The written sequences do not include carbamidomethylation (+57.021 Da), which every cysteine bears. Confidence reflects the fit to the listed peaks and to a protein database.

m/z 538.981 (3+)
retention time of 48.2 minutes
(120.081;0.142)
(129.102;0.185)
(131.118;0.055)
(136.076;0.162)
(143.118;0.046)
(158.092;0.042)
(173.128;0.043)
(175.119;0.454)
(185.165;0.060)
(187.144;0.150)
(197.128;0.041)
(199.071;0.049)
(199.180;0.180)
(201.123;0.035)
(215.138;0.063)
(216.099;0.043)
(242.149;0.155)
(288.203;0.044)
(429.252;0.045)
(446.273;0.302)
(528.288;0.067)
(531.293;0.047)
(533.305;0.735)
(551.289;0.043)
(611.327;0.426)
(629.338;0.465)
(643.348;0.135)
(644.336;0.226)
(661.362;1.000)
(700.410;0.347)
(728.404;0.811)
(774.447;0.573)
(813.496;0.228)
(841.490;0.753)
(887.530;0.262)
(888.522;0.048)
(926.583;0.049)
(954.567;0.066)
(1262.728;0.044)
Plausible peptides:
* GRGSVATVLIQSGTLR (prob. 99%)
Elemental formula: C68H123N23O22 | Monoisotopic mass: 1613.9213 Da | Intensity explained: 87% | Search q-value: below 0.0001 | Measured neutral mass: 1613.921 Da | Residues whose order the peaks leave open: G1-A6, G13-T14
Marked peaks: {"y1": 175.12, "y2": 288.20, "y4": 446.27, "y5": 533.31, "y6": 661.36, "y7": 774.45, "y8": 887.53, "b6": 528.29, "b7": 629.34, "b8": 728.40, "b9": 841.49, "b10": 954.57, "y1-17": 158.09, "y6-18": 643.35, "y6-17": 644.34, "b7-18": 611.33, "a8": 700.41, "a9": 813.50, "a10": 926.58, "internal TV-28": 173.13, "internal TL-28": 187.14, "internal TL-18": 197.13, "internal TV": 201.12, "internal TL": 215.14, "internal QS": 216.10, "internal IQ": 242.15}

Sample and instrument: The analysed material came from Microbacterium sp. Recorded for this sample: strain: HG3. enzyme=trypsin. Measured on Q Exactive HF.